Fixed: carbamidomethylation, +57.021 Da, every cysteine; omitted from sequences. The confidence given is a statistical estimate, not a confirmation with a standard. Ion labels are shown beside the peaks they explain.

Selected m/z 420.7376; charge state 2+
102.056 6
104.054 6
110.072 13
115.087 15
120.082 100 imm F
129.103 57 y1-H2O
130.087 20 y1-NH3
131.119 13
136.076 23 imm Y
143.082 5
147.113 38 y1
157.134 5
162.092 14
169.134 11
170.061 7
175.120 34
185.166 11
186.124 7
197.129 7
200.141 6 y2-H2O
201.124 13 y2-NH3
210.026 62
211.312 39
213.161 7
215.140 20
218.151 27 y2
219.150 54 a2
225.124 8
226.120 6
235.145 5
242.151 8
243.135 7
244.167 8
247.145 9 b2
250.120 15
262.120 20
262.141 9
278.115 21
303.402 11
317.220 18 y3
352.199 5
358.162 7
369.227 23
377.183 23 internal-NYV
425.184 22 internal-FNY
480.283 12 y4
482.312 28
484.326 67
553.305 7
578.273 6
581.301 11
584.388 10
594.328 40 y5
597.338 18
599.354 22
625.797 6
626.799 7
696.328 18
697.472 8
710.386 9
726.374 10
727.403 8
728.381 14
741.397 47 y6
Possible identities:
* VFNYVAK (near certain)
Mods: none | Elemental formula: C41H61N9O10 | Calculated monoisotopic mass: 839.4541 Da | Mass error: +7.7 ppm | Share of listed intensity explained: 43% | Neutral mass: 839.461 Da

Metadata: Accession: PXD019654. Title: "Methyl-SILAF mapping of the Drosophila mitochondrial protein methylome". Derived from Drosophila melanogaster. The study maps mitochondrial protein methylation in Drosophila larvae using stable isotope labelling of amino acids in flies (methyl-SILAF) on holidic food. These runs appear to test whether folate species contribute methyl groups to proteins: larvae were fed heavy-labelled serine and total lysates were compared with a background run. Peptides were generated by digestion with trypsin. The data were collected using HCD fragmentation.